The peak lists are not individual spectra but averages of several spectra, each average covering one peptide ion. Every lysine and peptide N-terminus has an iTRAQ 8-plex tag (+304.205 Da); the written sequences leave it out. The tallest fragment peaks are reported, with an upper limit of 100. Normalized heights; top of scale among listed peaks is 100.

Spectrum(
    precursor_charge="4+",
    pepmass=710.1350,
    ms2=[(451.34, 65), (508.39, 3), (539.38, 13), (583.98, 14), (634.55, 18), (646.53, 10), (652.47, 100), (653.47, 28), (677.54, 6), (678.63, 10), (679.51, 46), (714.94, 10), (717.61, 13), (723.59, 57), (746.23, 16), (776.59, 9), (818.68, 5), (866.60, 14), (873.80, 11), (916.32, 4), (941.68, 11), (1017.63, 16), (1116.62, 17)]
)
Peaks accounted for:
451.34,y1
679.51,y3
539.38,b2
652.47,b3
583.98,b8++
634.55,b3-H2O
818.68,b5-H2O
653.47,b3 13C
Possible sequences: {"FSLPSDNTQSWLLTTYLDK": "60%"}

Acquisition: Derived from Arabidopsis thaliana. These are CID spectra. MS2 resolution: low (0.5 m/z tolerance).